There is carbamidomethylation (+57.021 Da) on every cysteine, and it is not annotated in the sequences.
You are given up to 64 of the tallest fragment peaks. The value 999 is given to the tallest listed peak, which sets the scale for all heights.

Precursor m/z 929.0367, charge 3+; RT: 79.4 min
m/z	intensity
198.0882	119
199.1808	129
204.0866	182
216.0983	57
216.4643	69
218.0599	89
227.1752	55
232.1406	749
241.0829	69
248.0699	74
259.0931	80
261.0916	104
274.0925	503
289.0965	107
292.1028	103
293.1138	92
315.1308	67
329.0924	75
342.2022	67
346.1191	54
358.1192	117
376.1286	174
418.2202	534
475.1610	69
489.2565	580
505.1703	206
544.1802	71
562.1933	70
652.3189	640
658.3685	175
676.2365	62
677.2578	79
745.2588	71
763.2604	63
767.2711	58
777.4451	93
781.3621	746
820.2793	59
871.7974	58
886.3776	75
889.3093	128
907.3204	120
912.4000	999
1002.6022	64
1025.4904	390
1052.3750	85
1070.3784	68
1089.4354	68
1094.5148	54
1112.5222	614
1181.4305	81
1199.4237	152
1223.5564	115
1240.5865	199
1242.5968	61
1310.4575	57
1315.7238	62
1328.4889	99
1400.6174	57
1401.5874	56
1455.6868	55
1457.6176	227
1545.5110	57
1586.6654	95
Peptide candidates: {"CSQEGGGSGSYEEGCQSLMEYAWGR": 0.99}
Theoretical neutral mass: 2784.0850 Da | Precursor mass error: +1.2 ppm | Share of listed intensity explained: 81% | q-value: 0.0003 | From protein: p53 apoptosis effector related to PMP-22 (PERP, Q96FX8) | Organism: Homo sapiens | Neutral mass: 2784.088 Da | Residues the ladder does not order: C1-S2, G24-R25
What each peak is: [(198.0882, "int SQ-H2O"), (216.0983, "int SQ"), (218.0599, "int GC"), (232.1406, "y2"), (241.0829, "int EE-H2O"), (248.0699, "b2"), (259.0931, "int EE"), (261.0916, "int ME"), (289.0965, "int CQ"), (293.1138, "int YE"), (315.1308, "int QEG"), (346.1191, "int GCQ"), (358.1192, "b3-H2O"), (376.1286, "b3"), (418.2202, "y3"), (475.1610, "int EGCQ"), (489.2565, "y4"), (505.1703, "b4"), (544.1802, "b5-H2O"), (562.1933, "b5"), (652.3189, "y5"), (676.2365, "b7"), (745.2588, "b8-H2O"), (763.2604, "b8"), (781.3621, "y6"), (820.2793, "b9"), (889.3093, "b10-H2O"), (907.3204, "b10"), (912.4000, "y7"), (1025.4904, "y8"), (1052.3750, "b11-H2O"), (1070.3784, "b11"), (1094.5148, "y9-H2O"), (1112.5222, "y9"), (1181.4305, "b12-H2O"), (1199.4237, "b12"), (1223.5564, "y10-NH3"), (1240.5865, "y10"), (1310.4575, "b13-H2O"), (1328.4889, "b13"), (1400.6174, "y11"), (1457.6176, "y12"), (1545.5110, "b15"), (1586.6654, "y13")]

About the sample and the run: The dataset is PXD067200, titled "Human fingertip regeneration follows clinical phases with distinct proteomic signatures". Material from Homo sapiens was analysed. Enzymatic digestion was performed using trypsin. Mass spectrometer used: Q Exactive HF.